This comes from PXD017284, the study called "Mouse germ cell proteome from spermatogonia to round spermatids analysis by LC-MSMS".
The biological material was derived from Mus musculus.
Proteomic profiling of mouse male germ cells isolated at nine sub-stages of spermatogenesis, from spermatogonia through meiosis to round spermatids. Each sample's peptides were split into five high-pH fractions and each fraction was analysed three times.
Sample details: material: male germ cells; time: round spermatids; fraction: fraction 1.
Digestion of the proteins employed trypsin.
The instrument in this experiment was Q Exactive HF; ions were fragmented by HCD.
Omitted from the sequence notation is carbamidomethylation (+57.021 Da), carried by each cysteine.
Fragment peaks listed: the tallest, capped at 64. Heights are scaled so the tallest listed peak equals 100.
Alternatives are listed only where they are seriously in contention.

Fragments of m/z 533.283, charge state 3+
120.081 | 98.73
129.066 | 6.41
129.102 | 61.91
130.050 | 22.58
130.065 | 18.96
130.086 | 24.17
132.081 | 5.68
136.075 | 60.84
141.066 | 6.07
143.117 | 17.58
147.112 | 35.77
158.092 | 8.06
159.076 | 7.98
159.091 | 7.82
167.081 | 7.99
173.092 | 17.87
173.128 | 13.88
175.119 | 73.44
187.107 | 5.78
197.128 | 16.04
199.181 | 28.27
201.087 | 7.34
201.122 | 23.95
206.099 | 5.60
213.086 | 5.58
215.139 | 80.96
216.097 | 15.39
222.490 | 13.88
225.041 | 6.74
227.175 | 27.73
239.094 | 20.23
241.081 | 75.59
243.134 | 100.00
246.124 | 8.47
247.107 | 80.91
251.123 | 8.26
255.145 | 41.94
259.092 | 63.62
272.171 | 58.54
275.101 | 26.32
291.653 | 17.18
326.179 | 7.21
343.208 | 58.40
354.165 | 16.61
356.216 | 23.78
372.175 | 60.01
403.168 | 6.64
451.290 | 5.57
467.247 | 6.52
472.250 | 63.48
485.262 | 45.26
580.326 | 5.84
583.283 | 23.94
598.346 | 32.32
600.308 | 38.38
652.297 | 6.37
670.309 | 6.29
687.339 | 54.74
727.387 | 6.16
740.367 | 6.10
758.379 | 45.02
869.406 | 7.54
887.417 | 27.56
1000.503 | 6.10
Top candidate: LEELLLEASQEAPR 0.99
Molecular formula: C69H116N18O25
Intensity explained: 65%
Bonds covered: 12 of 13
Fragment matches:
120.081 | 98.73 <unassigned>
129.066 | 6.41 <unassigned>
129.102 | 61.91 <unassigned>
130.050 | 22.58 <unassigned>
130.065 | 18.96 <unassigned>
130.086 | 24.17 <unassigned>
132.081 | 5.68 <unassigned>
136.075 | 60.84 <unassigned>
141.066 | 6.07 <int AS-H2O>
143.117 | 17.58 <unassigned>
147.112 | 35.77 <unassigned>
158.092 | 8.06 <y1-NH3>
159.076 | 7.98 <int AS>
159.091 | 7.82 <unassigned>
167.081 | 7.99 <unassigned>
173.092 | 17.87 <int EA-CO>
173.128 | 13.88 <unassigned>
175.119 | 73.44 <y1>
187.107 | 5.78 <unassigned>
197.128 | 16.04 <unassigned>
199.181 | 28.27 <int LL-CO>
201.087 | 7.34 <int EA>
201.122 | 23.95 <unassigned>
206.099 | 5.60 <unassigned>
213.086 | 5.58 <unassigned>
215.139 | 80.96 <a2>
216.097 | 15.39 <int SQ>
222.490 | 13.88 <unassigned>
225.041 | 6.74 <unassigned>
227.175 | 27.73 <int LL>
239.094 | 20.23 <unassigned>
241.081 | 75.59 <int EE-H2O>
243.134 | 100.00 <b2>
246.124 | 8.47 <unassigned>
247.107 | 80.91 <unassigned>
251.123 | 8.26 <unassigned>
255.145 | 41.94 <y2-NH3>
259.092 | 63.62 <int EE>
272.171 | 58.54 <y2>
275.101 | 26.32 <unassigned>
291.653 | 17.18 <y5-H2O++>
326.179 | 7.21 <y3-NH3>
343.208 | 58.40 <y3>
354.165 | 16.61 <b3-H2O>
356.216 | 23.78 <int ELL>
372.175 | 60.01 <b3>
403.168 | 6.64 <unassigned>
451.290 | 5.57 <unassigned>
467.247 | 6.52 <b4-H2O>
472.250 | 63.48 <y4>
485.262 | 45.26 <b4>
580.326 | 5.84 <unassigned>
583.283 | 23.94 <y5-NH3>
598.346 | 32.32 <b5>
600.308 | 38.38 <y5>
652.297 | 6.37 <unassigned>
670.309 | 6.29 <y6-NH3>
687.339 | 54.74 <y6>
727.387 | 6.16 <unassigned>
740.367 | 6.10 <y7-H2O>
758.379 | 45.02 <y7>
869.406 | 7.54 <y8-H2O>
887.417 | 27.56 <y8>
1000.503 | 6.10 <y9>